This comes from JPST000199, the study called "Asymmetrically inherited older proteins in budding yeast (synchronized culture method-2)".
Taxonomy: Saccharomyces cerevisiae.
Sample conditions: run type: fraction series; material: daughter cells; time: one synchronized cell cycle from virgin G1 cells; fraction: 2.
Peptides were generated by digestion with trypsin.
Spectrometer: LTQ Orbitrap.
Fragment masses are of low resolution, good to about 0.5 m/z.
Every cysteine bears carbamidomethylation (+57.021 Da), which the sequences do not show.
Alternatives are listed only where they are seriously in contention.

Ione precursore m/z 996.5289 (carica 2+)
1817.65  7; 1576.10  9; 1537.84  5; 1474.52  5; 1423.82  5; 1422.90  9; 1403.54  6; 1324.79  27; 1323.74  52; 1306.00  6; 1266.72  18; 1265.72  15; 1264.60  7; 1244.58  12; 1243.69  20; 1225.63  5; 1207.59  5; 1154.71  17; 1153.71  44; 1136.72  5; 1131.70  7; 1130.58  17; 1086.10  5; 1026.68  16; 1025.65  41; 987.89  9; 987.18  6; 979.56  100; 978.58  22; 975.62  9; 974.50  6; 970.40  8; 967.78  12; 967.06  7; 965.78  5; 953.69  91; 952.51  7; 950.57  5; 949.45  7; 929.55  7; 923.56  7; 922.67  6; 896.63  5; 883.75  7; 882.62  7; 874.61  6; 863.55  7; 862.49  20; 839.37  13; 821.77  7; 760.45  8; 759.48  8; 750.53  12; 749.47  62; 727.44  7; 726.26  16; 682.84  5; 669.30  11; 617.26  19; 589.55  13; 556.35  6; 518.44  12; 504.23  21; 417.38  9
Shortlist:
#1 ILLDDVGLQYICATLER (0.99)
Calculated mass: 1991.0398 Da
Error: +1.7 ppm
Intensity explained: 55%
Bond coverage: 11 of 16
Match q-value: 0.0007
Peak annotations: y3 417.38, y4 518.44, y5 589.55, b6 669.30, b7 726.26, b7 M+1 727.44, y6 749.47, y6 M+1 750.53, b8 839.37, y7 862.49, y7 M+1 863.55, y15-H2O++ 874.61, b9-H2O 949.45, b9 967.78, precursor-H2O++ 987.89, y8 1025.65, y8 M+1 1026.68, b10 1130.58, b10 M+1 1131.70, y9-NH3 1136.72, y9 1153.71, y9 M+1 1154.71, b11-H2O 1225.63, b11 1243.69, b11 M+1 1244.58, y10 1266.72, y11 1323.74, y11 M+1 1324.79, y12 1422.90, y12 M+1 1423.82, y13 1537.84, b14 1576.10